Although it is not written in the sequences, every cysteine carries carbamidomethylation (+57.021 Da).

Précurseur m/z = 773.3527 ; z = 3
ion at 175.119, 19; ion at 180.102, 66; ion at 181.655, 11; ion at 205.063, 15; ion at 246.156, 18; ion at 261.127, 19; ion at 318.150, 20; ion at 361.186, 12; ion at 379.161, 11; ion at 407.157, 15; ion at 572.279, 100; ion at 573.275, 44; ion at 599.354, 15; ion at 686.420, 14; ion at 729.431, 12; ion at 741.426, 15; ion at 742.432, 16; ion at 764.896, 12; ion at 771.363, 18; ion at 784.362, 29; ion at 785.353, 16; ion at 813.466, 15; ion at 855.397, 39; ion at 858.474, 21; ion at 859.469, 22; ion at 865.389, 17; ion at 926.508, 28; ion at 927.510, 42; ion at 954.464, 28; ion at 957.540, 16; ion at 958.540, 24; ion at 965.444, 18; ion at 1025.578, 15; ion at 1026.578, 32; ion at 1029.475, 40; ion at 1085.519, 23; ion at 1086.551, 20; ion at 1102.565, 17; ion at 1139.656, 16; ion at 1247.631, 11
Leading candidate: IM[+15.9949]GASITSDGFHMVAPDPNGER
Est. probability: 0.90
Mods: oxidation on M2 | Molecular formula: C97H152N28O34S2 | Theoretical neutral mass: 2317.0467 Da | Precursor mass error: -4.5 ppm | Explained intensity: 39% | Bonds covered: 11 of 21 | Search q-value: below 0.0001 | Protein's organism: Mycobacterium tuberculosis | Residues the ladder does not order: I1-M2, S5-I6, T7-H12, P16-D17, P18-N19, G20-E21
Marked peaks: y1 (175.119), b2 (261.127), b3 (318.150), y3 (361.186), y5 (572.279), y7 (784.362), y8 (855.397), y16^2 (865.389), y9 (954.464), y18^2 (965.444), y20^2 (1029.475), y10 (1085.519)
Likely also present: DAGYLVNAAAPDVIR/2 at m/z 772.91, with b4 (407.157), y5 (599.354), y7 (741.426), y9 (926.508), y10 (1025.578)

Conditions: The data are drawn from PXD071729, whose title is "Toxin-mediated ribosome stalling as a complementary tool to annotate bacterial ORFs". Source species: Mycobacterium tuberculosis H37Rv. Proteins were cut into peptides with trypsin. For these measurements the instrument was Orbitrap Eclipse.